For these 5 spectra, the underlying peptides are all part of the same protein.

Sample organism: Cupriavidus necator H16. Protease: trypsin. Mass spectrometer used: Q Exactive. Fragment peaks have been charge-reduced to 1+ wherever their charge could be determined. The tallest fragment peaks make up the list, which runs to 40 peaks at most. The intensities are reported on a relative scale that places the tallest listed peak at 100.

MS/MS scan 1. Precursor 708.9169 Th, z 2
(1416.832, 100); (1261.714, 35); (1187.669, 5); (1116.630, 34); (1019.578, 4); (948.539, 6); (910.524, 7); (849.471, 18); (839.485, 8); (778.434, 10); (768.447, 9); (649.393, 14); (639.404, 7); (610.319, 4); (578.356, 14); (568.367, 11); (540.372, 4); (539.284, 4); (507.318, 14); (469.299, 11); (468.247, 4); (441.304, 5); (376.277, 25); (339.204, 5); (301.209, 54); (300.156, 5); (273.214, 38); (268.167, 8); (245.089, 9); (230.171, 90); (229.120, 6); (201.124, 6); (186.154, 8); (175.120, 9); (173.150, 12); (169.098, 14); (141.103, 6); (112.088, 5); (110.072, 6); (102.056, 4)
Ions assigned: 376.277 y1 +K[+229.1629], 507.318 y2 +M, 578.356 y3 +A, 649.393 y4 +A, 778.434 y5 +E, 849.471 y6 +A, 948.539 y7 +V, 1019.578 y8 +A, 1116.630 y9 +P, 301.209 b1 +[+229.1629]-A, 469.299 b3 +PA, 568.367 b4 +V, 639.404 b5 +A, 768.447 b6 +E, 839.485 b7 +A, 910.524 b8 +A, 273.214 a1, 441.304 a3, 540.372 a4, 1416.832 precursor, 141.103 int(PA-CO), 169.098 int(PA), 268.167 int(PAV), 300.156 int(VAE), 339.204 int(PAVA), 468.247 int(PAVAE), 539.284 int(PAVAEA), 102.056 immonium E, 230.171 intact tag
Ranked matches:
  [+229.1629]-APAVAEAAMK[+229.1629] (confident)

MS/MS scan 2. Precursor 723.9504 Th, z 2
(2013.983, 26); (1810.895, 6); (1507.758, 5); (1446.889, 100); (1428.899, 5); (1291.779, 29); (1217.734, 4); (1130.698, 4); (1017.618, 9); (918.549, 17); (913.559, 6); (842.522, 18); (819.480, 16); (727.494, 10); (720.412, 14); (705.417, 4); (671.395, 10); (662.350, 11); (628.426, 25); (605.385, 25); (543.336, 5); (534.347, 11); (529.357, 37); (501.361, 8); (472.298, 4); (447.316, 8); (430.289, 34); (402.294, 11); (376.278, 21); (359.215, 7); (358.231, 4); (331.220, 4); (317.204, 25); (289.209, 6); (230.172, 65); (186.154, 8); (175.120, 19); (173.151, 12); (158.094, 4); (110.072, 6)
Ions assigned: 376.278 y1 +K[+229.1629], 447.316 y2 +A, 534.347 y3 +S, 605.385 y4 +A, 720.412 y5 +D, 819.480 y6 +V, 918.549 y7 +V, 1017.618 y8 +V, 1130.698 y9 +L, 317.204 b1 +[+229.1629]-S, 430.289 b2 +L, 529.357 b3 +V, 628.426 b4 +V, 727.494 b5 +V, 842.522 b6 +D, 913.559 b7 +A, 289.209 a1, 402.294 a2, 501.361 a3, 230.172 intact tag
Ranked matches:
  [+229.1629]-SLVVVDASAK[+229.1629] (confident)

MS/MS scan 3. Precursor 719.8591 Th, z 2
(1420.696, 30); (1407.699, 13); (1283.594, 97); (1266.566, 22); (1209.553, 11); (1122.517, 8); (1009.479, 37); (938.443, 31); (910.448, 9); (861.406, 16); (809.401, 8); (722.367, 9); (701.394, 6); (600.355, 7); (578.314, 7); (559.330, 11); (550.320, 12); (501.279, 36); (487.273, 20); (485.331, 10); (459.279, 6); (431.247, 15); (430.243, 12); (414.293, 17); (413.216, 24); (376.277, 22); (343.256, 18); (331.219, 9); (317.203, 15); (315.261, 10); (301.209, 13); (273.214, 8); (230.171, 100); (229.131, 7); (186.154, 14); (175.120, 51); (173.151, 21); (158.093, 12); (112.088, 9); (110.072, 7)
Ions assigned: 175.120 y1 +R, 430.243 y4 +PSA, 501.279 y5 +A, 861.406 y9, 1122.517 y11 +NF, 317.203 b1 +[+229.1629]-S, 431.247 b2 +N, 578.314 b3 +F, 722.367 b5 +GS, 809.401 b6 +S, 938.443 b7 +E, 1009.479 b8 +A, 158.093 y1-NH3, 229.131 y2-NH3, 413.216 y4-NH3, 550.320 a3, 910.448 a7, 112.088 immonium R-NH3, 230.171 intact tag
Ranked matches:
  [+229.1629]-SNFGSSEAPSAR (confident)

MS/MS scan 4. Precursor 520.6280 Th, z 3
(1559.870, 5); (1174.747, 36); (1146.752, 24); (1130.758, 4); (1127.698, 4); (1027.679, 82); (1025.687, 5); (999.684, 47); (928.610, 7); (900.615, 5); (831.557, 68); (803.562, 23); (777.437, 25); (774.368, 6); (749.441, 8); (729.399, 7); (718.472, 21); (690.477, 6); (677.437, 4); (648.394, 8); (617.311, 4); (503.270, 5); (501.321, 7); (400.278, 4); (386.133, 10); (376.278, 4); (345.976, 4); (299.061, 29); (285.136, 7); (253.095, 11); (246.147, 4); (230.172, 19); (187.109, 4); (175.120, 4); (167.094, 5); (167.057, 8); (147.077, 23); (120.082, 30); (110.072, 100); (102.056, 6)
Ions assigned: 386.133 y3 +HDD, 718.472 b2 +[+229.1629]-MK[+229.1629], 831.557 b3 +I, 928.610 b4 +P, 1027.679 b5 +V, 1174.747 b6 +F, 690.477 a2, 803.562 a3, 900.615 a4, 999.684 a5, 1146.752 a6, 1559.870 precursor, 253.095 int(HD), 285.136 int(FH), 110.072 immonium H, 120.082 immonium F, 230.172 intact tag
Ranked matches:
  [+229.1629]-MK[+229.1629]IPVFHDD (probable)

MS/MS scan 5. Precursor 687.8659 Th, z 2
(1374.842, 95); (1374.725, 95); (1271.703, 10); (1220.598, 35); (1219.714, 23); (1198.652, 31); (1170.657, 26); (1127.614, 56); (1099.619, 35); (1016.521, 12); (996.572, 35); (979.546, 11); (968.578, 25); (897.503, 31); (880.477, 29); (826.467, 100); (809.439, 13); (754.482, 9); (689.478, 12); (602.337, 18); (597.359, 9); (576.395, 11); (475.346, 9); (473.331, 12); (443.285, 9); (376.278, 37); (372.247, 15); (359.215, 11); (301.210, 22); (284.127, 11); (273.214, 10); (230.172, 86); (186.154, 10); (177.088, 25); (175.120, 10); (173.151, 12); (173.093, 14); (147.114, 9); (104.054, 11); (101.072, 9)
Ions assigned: 177.088 y2 +TG, 1016.521 y10, 359.215 b1 +[+229.1629]-E, 826.467 b5, 897.503 b6 +A, 996.572 b7 +V, 1127.614 b8 +M, 1198.652 b9 +A, 597.359 b3-NH3, 809.439 b5-NH3, 880.477 b6-NH3, 979.546 b7-NH3, 968.578 a7, 1099.619 a8, 1170.657 a9, 1374.725 precursor, 284.127 int(PDA), 104.054 immonium M, 230.172 intact tag
Ranked matches:
  [+229.1629]-EVRPDAVMATG (confident)

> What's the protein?
Malic enzyme (NAD-binding) (maeA, Q0K6Z3).

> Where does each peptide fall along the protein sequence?
MKIPVFHDD (170-178), EVRPDAVMATG (315-325), APAVAEAAMK (408-417), SNFGSSEAPSAR (651-662), SLVVVDASAK (764-773).

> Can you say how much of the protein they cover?
7% of the protein: 52 of 774 residues.